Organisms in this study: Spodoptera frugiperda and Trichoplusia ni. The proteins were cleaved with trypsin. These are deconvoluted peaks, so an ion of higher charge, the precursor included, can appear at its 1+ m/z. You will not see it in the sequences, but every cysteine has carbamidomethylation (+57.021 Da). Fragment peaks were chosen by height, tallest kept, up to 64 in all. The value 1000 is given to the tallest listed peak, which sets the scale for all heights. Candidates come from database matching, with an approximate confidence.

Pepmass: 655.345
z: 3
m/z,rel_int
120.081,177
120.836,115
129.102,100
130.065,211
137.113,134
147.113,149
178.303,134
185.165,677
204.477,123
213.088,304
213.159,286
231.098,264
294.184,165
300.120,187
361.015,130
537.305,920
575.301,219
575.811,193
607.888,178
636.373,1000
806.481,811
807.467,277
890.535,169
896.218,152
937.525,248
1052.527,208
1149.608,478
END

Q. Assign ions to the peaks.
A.
y1: 147.113
y2: 294.184
y5: 537.305
y6: 636.373
y8: 806.481
y9: 937.525
y10: 1052.527
y11: 1149.608
y11++: 575.301
b2: 213.159
y1-H2O: 129.102
a2: 185.165
int PD: 213.088
int TE: 231.098
int SPD: 300.120
Imm-F: 120.081

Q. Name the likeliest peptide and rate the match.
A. LVTEVWSPDMGLVTAAFK [secure]